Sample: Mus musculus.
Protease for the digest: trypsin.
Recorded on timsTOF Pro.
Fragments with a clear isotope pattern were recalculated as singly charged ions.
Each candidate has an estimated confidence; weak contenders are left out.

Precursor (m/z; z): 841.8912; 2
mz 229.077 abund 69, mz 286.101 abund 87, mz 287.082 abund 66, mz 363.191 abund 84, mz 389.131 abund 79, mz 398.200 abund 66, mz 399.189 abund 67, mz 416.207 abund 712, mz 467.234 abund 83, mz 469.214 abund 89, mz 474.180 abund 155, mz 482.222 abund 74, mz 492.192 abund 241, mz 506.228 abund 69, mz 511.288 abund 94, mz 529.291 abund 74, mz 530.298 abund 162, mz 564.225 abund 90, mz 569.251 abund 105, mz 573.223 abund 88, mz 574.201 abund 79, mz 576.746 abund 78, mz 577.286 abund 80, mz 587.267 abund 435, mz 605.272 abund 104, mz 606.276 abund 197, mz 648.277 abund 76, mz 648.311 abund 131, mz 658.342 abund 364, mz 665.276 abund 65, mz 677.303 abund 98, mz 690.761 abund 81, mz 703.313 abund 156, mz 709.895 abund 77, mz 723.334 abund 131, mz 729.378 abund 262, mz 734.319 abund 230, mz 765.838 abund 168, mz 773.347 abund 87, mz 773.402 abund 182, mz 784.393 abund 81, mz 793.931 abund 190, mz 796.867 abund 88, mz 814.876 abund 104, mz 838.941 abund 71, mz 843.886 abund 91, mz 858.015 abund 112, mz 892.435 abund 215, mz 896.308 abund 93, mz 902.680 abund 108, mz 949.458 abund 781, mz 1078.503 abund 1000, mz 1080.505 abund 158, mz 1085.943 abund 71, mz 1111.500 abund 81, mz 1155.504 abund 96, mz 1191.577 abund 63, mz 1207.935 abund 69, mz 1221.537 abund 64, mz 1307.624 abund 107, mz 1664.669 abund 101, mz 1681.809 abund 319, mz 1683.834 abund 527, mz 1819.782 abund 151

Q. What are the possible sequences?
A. TSTSDIEGYAELPDGK, probability 99%

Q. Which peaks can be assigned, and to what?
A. y(10) = 1078.503; y(9) = 949.458; y(4) = 416.207; b(6)-H2O = 587.267; y(6) = 658.342; y(7) = 729.378; b(5) = 492.192; b(7) = 734.319; y(8) = 892.435; b(5)-H2O = 474.180; b(6) = 605.272; y(5)-H2O = 511.288; y(5) = 529.291; y(4)-NH3 = 399.189; y(4)-H2O = 398.200; y(11) = 1191.577

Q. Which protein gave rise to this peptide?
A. Cilia- and flagella-associated protein 44 (Cfap44, E9Q5M6), residues 308 to 323.

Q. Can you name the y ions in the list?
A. y4, y5, y6, y7, y8, y9, y10 and y11.

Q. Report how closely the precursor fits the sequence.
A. m/z (calc) = 841.8914; error = -0.3 ppm.

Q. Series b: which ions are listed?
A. b5, b6 and b7.